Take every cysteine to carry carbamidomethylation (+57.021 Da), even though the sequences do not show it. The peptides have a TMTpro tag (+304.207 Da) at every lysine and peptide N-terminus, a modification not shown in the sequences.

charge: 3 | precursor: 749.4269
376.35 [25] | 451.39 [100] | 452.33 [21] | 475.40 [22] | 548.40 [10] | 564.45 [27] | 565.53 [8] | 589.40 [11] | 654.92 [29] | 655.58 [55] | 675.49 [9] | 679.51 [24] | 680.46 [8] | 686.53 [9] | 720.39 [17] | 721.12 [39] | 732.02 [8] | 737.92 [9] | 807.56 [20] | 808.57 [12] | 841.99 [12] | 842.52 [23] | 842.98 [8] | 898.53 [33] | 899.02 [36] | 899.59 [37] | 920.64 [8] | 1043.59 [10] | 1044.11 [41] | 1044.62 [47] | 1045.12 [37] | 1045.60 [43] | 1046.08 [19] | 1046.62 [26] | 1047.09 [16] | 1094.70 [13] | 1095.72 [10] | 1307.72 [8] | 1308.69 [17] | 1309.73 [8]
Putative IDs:
1. AVPNPDPVTMLQDIK (near certain)
Molecular formula: C88[13C]14H170N20[15N]4O29S | Share of listed intensity explained: 46% | Backbone bonds with an ion: 10 of 14 | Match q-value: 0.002 | From protein: Rac GTPase-activating protein 1 (RACGAP1, Q9H0H5) | Taxon: Homo sapiens | Measured neutral mass: 2245.259 Da | Peptide ends: one end was not made by the enzyme
Annotation:
- 376.35: b(1)
- 451.39: y(1)
- 452.33: y(1) isotope
- 475.40: b(2)
- 564.45: y(2)
- 565.53: y(2) isotope
- 589.40: b(9)-H2O++
- 654.92: b(10)-H2O++
- 679.51: y(3)
- 680.46: y(3) isotope
- 686.53: b(4)
- 720.39: b(11)++
- 732.02: y(10)++
- 807.56: y(4)
- 808.57: y(4) isotope
- 841.99: b(13)++
- 898.53: b(6) or b(14)++
- 920.64: y(5)
- 1094.70: b(8)
- 1095.72: b(8) isotope

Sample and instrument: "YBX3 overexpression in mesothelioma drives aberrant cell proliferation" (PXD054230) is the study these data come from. Organism of origin: Homo sapiens. Protease: trypsin. Spectra from Orbitrap Fusion Lumos, fragmentation method CID. Fragments were measured at unit resolution, so match them within 0.5 m/z.